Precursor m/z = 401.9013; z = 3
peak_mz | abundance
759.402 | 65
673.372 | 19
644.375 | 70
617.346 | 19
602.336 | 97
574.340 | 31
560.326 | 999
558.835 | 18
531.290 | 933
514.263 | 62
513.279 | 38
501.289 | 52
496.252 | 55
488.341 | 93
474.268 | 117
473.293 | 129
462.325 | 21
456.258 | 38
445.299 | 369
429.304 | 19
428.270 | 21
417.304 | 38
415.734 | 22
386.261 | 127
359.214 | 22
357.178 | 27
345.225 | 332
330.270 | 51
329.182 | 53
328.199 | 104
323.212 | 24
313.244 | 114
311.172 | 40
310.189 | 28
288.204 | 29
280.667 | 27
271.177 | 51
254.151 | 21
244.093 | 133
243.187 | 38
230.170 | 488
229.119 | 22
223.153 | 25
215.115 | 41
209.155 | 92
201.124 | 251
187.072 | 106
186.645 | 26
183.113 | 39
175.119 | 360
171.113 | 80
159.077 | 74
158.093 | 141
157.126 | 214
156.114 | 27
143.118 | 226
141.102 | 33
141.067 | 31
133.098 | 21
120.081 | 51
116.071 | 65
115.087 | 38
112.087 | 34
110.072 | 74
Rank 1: SK[+229.1629]DLGEGIR [very high]
Calculated mass: 1202.6822 Da
Error: -0.1 ppm
Share of listed intensity explained: 76%
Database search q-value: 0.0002
Species: Drosophila melanogaster
Observed mass: 1202.682 Da
Order not fixed by the main ion series: none
Labelled peaks:
112.087,imm R-17
143.118,internal-LG-28
158.093,y1-17
159.077,internal-GE-28
171.113,internal-LG
175.119,y1
187.072,internal-GE
201.124,internal-DL-28
223.153,b2^2
229.119,internal-DL
230.170,whole tag
244.093,internal-GEG
271.177,y2-17
280.667,b3^2
288.204,y2
328.199,y3-17
345.225,y3
357.178,internal-LGEG
417.304,a2
428.270,b2-17
445.299,b2
456.258,y4-18
473.293,internal-K[+229.1629]D
474.268,y4
513.279,y5-18
514.263,y5-17
531.290,y5
558.835,y8^2
560.326,b3
644.375,y6
759.402,y7

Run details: The sample derives from Drosophila melanogaster. Protease for the digest: trypsin. For these spectra the fragmentation method was HCD.